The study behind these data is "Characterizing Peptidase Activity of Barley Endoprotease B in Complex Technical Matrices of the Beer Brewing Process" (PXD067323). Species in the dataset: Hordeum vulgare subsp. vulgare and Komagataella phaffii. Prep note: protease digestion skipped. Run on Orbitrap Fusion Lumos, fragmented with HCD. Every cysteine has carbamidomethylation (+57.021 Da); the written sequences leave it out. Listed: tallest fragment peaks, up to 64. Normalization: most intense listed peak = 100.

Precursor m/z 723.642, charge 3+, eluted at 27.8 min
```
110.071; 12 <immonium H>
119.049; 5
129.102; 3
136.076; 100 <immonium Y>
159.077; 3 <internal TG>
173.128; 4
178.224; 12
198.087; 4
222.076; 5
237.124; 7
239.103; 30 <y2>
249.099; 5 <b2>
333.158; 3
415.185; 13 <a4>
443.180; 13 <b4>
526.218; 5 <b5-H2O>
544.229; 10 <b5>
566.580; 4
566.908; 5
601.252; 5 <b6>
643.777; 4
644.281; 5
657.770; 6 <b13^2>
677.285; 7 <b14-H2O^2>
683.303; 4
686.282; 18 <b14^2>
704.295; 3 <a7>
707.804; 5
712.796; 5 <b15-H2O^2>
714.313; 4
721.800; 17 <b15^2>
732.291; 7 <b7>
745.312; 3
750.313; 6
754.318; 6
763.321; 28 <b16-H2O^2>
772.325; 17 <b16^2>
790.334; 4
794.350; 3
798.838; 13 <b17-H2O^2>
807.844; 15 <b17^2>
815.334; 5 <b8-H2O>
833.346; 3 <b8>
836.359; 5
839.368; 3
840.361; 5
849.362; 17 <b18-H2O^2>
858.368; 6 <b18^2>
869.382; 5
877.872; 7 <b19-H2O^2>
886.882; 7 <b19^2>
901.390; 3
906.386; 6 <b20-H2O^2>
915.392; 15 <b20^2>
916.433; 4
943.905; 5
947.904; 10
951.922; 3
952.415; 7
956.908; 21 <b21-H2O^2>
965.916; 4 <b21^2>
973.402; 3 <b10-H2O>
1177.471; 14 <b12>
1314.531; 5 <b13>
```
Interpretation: [Gln->pyro-Glu]-QHGHTGMTGTGEHGATATGGTYG
ID confidence: 99%
Elemental formula: C88H129N29O34S | Intensity explained: 75% | Backbone bonds with an ion: 16 of 22 | Measured neutral mass: 2167.904 Da